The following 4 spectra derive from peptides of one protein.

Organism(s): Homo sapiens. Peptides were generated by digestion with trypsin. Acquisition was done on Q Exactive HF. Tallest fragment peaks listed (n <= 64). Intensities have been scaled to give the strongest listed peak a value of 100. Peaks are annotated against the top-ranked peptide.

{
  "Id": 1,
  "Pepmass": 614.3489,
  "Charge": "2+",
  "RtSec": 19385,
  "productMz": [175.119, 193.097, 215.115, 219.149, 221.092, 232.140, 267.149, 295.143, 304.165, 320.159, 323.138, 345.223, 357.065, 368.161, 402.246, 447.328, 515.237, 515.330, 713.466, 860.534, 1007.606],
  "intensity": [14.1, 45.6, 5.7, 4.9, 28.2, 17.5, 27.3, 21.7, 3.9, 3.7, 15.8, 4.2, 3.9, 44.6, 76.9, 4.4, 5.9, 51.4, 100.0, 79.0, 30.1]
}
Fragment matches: 175.119 y1 +R; 232.140 y2 +G; 345.223 y3 +I; 402.246 y4 +G; 515.330 y5 +L; 713.466 y7 +VV; 860.534 y8 +F; 1007.606 y9 +F; 221.092 b2 +GY; 368.161 b3 +F; 215.115 y2-NH3; 193.097 a2; 267.149 int. FF-CO; 295.143 int. FF
Suggested sequence: GYFFVVLGIGR (99%)

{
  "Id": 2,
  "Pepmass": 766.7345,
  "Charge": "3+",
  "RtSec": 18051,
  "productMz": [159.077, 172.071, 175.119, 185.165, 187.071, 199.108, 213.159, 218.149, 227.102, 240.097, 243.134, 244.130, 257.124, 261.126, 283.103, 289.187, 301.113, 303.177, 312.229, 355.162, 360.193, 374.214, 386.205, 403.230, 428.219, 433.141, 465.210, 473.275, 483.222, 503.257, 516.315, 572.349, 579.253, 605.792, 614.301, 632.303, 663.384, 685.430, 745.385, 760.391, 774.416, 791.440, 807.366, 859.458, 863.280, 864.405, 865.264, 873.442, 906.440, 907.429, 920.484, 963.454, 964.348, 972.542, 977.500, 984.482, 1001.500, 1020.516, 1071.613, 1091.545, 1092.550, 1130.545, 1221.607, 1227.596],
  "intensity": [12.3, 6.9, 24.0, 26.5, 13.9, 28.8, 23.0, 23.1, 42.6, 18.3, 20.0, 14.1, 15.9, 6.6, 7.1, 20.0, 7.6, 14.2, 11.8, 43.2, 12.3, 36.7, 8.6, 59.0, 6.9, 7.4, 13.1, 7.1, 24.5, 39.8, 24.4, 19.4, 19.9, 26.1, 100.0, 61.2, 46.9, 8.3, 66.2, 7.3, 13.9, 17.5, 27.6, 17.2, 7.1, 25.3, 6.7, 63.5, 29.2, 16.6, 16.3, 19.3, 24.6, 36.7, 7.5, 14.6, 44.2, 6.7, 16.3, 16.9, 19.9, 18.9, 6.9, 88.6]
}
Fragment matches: 175.119 y1 +R; 303.177 y2 +Q; 374.214 y3 +A; 503.257 y4 +E; 632.303 y5 +E; 745.385 y6 +L; 873.442 y7 +Q; 1001.500 y8 +Q; 1130.545 y9 +E; 1227.596 y10 +P; 614.301 y10²⁺; 213.159 b2 +IV; 312.229 b3 +V; 572.349 b5 +LM[+15.9949]; 685.430 b6 +L; 972.542 b9 +TGE; 1071.613 b10 +V; 428.219 y7-H2O²⁺; 984.482 y8-NH3; 605.792 y10-NH3²⁺; 185.165 a2; 159.077 int. TG; 187.071 int. GE; 199.108 int. PE-CO; 227.102 int. PE; 243.134 int. LE; 257.124 int. QQ; 261.126 int. LM[+15.9949]; 355.162 int. PEQ; 360.193 int. VLM[+15.9949]; 483.222 int. PEQQ
Suggested sequence: IVVLM[+15.9949]LTGEVPEQQLEEAQR (90%)

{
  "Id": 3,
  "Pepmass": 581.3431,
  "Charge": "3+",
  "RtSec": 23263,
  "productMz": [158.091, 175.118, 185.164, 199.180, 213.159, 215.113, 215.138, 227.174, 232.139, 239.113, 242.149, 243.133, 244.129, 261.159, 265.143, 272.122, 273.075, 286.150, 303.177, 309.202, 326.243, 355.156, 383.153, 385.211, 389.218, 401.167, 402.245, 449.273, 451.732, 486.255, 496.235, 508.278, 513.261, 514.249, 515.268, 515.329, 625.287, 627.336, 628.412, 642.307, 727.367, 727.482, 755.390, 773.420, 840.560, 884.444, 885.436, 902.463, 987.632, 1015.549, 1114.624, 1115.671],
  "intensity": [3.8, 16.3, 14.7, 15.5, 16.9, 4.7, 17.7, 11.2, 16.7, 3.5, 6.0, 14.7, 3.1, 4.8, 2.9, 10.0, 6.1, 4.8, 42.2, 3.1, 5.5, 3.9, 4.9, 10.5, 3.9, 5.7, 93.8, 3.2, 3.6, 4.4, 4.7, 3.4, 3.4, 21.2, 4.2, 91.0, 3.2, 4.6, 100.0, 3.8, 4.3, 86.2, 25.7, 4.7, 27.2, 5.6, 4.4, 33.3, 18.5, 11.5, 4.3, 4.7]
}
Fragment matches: 175.118 y1 +R; 232.139 y2 +G; 303.177 y3 +A; 402.245 y4 +V; 515.329 y5 +L; 628.412 y6 +L; 727.482 y7 +V; 840.560 y8 +L; 987.632 y9 +F; 243.133 b2 +IE; 514.249 b5 +DGV; 627.336 b6 +L; 755.390 b7 +Q; 902.463 b8 +F; 1015.549 b9 +L; 158.091 y1-NH3; 215.113 y2-NH3; 286.150 y3-NH3; 496.235 b5-H2O; 884.444 b8-H2O; 885.436 b8-NH3; 215.138 a2; 486.255 a5; 185.164 int. VL-CO; 199.180 int. LL-CO; 213.159 int. VL; 227.174 int. LL; 242.149 int. LQ; 261.159 int. FL; 272.122 int. DGV; 326.243 int. LVL; 389.218 int. LQF; 401.167 int. EDGV
Suggested sequence: IEDGVLQFLVLLVAGR (99%)

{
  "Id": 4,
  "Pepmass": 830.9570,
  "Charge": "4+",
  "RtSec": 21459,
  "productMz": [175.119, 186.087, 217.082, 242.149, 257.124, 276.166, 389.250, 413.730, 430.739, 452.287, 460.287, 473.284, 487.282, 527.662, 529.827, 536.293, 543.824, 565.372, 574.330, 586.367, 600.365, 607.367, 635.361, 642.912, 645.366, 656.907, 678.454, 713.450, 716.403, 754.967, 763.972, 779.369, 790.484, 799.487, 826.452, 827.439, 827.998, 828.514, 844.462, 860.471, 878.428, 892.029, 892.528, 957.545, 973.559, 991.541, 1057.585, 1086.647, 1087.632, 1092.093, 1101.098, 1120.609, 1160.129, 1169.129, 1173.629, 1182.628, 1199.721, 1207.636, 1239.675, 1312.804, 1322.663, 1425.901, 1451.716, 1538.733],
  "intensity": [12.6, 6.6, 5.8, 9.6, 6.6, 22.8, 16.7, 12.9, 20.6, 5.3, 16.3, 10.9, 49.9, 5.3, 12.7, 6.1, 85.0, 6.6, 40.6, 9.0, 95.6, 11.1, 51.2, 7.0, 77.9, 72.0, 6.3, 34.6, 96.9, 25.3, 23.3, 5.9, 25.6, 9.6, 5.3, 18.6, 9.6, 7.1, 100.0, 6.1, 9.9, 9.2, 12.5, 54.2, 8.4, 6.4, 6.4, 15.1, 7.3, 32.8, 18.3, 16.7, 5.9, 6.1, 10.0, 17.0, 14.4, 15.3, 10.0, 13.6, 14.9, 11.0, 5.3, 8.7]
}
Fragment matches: 175.119 y1 +R; 276.166 y2 +T; 389.250 y3 +L; 460.287 y4 +A; 574.330 y5 +N; 645.366 y6 +A; 716.403 y7 +A; 844.462 y8 +Q; 957.545 y9 +L; 1120.609 y10 +Y; 1207.636 y11 +S; 1322.663 y12 +D; 1451.716 y13 +E; 1538.733 y14 +S; 536.293 b4; 635.361 b5 +V; 860.471 b7 +PQ; 430.739 b7²⁺; 973.559 b8 +L; 487.282 b8²⁺; 1086.647 b9 +L; 543.824 b9²⁺; 1199.721 b10 +L; 600.365 b10²⁺; 1312.804 b11 +L; 656.907 b11²⁺; 1425.901 b12 +L; 713.450 b12²⁺; 763.972 b13²⁺ +T; 799.487 b14²⁺ +A; 827.998 b15²⁺ +G; 892.029 b16²⁺ +Q; 1057.585 b19²⁺ +SED; 1101.098 b20²⁺ +S; 1182.628 b21²⁺ +Y; 826.452 b22³⁺ +L; 827.439 y8-NH3; 413.730 y8-H2O²⁺; 754.967 b13-H2O²⁺; 790.484 b14-H2O²⁺; 1092.093 b20-H2O²⁺; 1173.629 b21-H2O²⁺; 607.367 a5; 186.087 int. GQ; 217.082 int. SE; 242.149 int. QL; 257.124 int. AGQ; 452.287 int. PQLL; 565.372 int. PQLLL; 678.454 int. PQLLLL; 892.528 b16²⁺ iso1
Suggested sequence: IREHVPQLLLLLTAGQSEDSYLQAANALTR (99%)

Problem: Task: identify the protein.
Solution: Collagen alpha-3(VI) chain (COL6A3, P12111).